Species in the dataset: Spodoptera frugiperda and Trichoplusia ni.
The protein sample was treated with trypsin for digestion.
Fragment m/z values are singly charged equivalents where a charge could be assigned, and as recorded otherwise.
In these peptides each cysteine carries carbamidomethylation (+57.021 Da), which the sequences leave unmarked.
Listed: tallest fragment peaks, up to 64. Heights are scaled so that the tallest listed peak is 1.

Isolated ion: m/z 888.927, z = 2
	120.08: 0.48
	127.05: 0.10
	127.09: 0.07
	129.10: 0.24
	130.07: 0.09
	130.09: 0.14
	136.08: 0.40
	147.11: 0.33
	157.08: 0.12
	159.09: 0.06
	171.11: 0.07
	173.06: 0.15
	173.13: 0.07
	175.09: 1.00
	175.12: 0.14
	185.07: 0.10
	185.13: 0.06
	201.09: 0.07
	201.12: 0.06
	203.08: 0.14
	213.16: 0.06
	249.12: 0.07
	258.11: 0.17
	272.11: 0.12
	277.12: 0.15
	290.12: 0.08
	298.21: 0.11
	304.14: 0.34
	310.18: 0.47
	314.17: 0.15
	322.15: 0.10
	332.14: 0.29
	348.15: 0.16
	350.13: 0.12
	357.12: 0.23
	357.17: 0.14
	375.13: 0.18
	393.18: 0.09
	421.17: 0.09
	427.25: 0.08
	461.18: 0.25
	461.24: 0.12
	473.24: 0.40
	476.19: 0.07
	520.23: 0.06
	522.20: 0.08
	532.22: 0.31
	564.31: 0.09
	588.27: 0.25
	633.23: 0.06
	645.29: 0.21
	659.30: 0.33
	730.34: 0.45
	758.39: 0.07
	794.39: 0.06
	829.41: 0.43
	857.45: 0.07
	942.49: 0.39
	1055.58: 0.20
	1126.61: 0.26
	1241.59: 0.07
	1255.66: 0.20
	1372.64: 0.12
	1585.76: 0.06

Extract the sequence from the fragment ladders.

With a charge of 2+, the precursor at m/z 888.927 amounts to 1775.839 Da as a neutral molecule.

Beginning at water plus a proton (19.018), read the y ions from the C-terminus:
y1 147.11: +128.09 = K
y2 310.18: +163.07 = Y
y3 473.24: +163.06 = Y
y4 588.27: +115.03 = D
y5 659.30: +71.03 = A
y6 730.34: +71.04 = A
y7 829.41: +99.07 = V
y8 942.49: +113.08 = L/I
y9 1055.58: +113.09 = L/I
y10 1126.61: +71.03 = A
y11 1255.66: +129.05 = E
Mass difference, last y ion to MH+: 521.19 = a gap (residues unknown)

The b ladder begins at 1.007 (a proton) and is read from the N-terminus:
b2 173.06: +172.05 = a gap that could be D + G
b? 375.13: +202.07 = a gap that could be A + M, or D + S
b? 522.20: +147.07 = F

Result: (172.05 Da)(202.07 Da)FEALLVAADYYK, incomplete where a mass is shown. Leu and Ile weigh the same, so both are written L.

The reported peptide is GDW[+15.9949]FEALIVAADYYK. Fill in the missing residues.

- GD: calculated 172.048, observed 172.05
- W[+15.9949]: calculated 202.074, observed 202.07
The whole peptide comes to 1775.841 Da, against 1775.839 measured.

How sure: 90%
Identified fragments: 120.08 (F immonium); 129.10 (y1-H2O+); 130.09 (y1-NH3+); 136.08 (Y immonium); 147.11 (y1+); 159.09 (W immonium); 171.11 (internal VA); 173.06 (b2+); 185.13 (internal AL); 201.09 (internal EA); 213.16 (internal IV); 249.12 (internal FE-CO); 258.11 (internal AAD); 277.12 (internal FE); 298.21 (internal ALI); 310.18 (y2+); 314.17 (internal EAL); 348.15 (internal FEA); 350.13 (internal ADY); 357.12 (b3-H2O+); 375.13 (b3+); 421.17 (internal AADY); 427.25 (internal EALI); 473.24 (y3+); 522.20 (b4+); 588.27 (y4+); 633.23 (b5-H2O+); 659.30 (y5+); 730.34 (y6+); 794.39 (y13-NH3++); 829.41 (y7+); 942.49 (y8+); 1055.58 (y9+); 1126.61 (y10+); 1255.66 (y11+)